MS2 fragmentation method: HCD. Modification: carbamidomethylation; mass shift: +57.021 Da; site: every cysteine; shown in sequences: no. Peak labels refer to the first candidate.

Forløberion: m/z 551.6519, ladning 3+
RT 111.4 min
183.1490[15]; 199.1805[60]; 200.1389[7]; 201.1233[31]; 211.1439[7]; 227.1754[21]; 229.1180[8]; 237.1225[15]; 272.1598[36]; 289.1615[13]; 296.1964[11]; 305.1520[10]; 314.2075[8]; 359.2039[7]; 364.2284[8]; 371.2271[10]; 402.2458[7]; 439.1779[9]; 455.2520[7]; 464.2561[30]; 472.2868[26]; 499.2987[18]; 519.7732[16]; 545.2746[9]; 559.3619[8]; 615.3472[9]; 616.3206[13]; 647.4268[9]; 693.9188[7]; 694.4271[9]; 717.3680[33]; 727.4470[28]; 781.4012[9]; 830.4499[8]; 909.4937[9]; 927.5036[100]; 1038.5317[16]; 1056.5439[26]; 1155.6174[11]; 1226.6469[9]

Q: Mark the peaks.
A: 616.3206 y5, 717.3680 y6, 830.4499 y7, 927.5036 y8, 464.2561 y8++, 1056.5439 y9, 1155.6174 y10, 1226.6469 y11, 227.1754 b2, 314.2075 b3, 909.4937 y8-H2O, 455.2520 y8-H2O++, 1038.5317 y9-H2O, 519.7732 y9-H2O++, 296.1964 b3-H2O, 199.1805 a2, 183.1490 PL-CO internal, 201.1233 LS internal, 211.1439 PL internal, 229.1180 VE internal, 272.1598 SLA internal, 371.2271 SLAV internal

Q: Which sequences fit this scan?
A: LLSLAVEPLTANFHK (very high)